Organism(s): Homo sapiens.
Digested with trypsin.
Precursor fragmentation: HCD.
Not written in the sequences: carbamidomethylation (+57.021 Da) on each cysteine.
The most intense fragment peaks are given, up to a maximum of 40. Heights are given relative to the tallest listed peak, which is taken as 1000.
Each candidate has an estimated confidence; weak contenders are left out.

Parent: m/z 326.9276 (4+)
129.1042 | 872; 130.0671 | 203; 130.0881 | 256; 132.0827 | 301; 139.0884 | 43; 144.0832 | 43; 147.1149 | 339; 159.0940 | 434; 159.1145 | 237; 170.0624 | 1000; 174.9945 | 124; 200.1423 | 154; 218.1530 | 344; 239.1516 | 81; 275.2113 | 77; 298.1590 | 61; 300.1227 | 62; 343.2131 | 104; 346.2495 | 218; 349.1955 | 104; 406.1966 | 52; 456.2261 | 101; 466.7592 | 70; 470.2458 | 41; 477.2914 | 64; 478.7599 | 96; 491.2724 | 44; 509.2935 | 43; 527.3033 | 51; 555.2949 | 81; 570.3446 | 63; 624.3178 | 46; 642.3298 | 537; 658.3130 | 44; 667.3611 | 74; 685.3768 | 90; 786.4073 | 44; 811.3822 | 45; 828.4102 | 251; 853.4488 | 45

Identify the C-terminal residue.
Residue: lysine (K).

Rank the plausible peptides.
{"WSVRPSDMAKK": "very strong, 99%"}

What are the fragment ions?
129.1042 = y1-H2O; 130.0881 = y1-NH3; 147.1149 = y1; 159.0940 = immonium W; 239.1516 = y4++; 275.2113 = y2; 300.1227 = int(PSD); 343.2131 = int(SVR); 346.2495 = y3; 406.1966 = b7-NH3++; 456.2261 = int(RPSD); 466.7592 = y8++; 477.2914 = y4; 811.3822 = b7-NH3; 828.4102 = b7

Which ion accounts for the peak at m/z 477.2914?
At m/z 477.2914 the ion is y4, which denotes the last 4 residues (MAKK), charge 1+.

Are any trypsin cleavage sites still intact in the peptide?
The count is 1, after K10.